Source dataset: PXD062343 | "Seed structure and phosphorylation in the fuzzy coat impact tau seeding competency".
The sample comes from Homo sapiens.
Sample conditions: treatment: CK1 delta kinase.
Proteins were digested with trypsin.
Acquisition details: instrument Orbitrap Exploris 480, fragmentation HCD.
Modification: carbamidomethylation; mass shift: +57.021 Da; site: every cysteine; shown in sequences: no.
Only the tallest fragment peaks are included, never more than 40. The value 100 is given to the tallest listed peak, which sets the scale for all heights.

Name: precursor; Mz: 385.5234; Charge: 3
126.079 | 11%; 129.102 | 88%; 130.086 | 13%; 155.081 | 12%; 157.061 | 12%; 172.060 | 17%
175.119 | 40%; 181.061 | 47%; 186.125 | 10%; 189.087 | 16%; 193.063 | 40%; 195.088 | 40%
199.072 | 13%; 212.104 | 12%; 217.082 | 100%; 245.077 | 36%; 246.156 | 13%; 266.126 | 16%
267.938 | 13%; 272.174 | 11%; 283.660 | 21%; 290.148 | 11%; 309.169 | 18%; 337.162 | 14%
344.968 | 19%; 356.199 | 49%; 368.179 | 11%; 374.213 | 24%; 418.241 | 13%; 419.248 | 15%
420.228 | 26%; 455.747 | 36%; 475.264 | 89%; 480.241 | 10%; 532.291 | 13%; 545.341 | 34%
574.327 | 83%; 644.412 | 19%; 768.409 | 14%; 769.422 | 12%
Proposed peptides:
- DEAAGHVTQAR [confident]
Calculated monoisotopic mass: 1153.5476 Da | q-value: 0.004 | Neutral mass: 1153.548 Da
What each peak is: 217.08 is a2; 475.26 is y4; 574.33 is y5; 356.20 is y6^2+; 175.12 is y1; 195.09 is int. GH; 245.08 is b2; 455.75 is y9^2+; 420.23 is y8^2+; 374.21 is y3; 266.13 is int. AGH; 768.41 is y7; 337.16 is int. AAGH; 246.16 is y2